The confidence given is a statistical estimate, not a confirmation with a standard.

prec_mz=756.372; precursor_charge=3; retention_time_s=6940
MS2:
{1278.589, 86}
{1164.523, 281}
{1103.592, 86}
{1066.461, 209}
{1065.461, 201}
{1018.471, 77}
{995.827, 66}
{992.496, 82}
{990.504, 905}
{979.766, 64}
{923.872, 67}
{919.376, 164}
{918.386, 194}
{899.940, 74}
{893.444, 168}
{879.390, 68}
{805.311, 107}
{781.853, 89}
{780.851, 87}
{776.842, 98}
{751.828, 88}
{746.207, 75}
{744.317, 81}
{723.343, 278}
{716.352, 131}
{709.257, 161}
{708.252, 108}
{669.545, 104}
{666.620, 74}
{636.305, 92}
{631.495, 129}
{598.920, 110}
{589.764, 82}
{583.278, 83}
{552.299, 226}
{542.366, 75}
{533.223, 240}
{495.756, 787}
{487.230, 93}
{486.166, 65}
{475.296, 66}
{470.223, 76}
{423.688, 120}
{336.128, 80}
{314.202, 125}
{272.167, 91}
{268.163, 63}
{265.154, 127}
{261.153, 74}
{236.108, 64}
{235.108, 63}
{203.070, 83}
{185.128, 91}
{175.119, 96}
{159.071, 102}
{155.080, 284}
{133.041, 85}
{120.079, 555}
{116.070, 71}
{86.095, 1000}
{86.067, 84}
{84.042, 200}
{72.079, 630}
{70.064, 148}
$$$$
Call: FGDSDADPLFVLPGLSDAFQR (confident)
Mods: none; Explained intensity: 58%; Measured neutral mass: 2266.094 Da
Fragment annotation:
70.06,imm(P)
72.08,imm(V)
86.10,imm(L/I)
120.08,imm(F)
175.12,y1
470.22,int(PGLSD)
495.76,y9 2+
552.30,y10 2+
636.31,y5
708.25,b7
723.34,y6
805.31,b8
893.44,y8
918.39,b9
990.50,y9
1065.46,b10
1066.46,b10 isotope
1103.59,y10
1164.52,b11

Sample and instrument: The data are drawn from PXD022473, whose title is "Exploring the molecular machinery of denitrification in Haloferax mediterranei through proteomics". Sampled organism(s): Haloferax mediterranei ATCC 33500. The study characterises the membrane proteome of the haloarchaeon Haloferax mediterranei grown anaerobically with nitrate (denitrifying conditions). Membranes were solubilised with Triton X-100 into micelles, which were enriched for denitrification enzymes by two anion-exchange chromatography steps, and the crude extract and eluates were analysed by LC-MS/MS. Membrane pellet solubilised with Triton X-100, enriched by DEAE-Sepharose then Q-Sepharose; TCA precipitation, reduction, alkylation, trypsin in-solution digestion, C18 desalting; Agilent 1290 LC with AdvanceBio peptide mapping column, 6550 QTOF, positive ESI, Auto MS/MS top 20. The sample was digested using trypsin. The technique used to fragment the peptides was CID.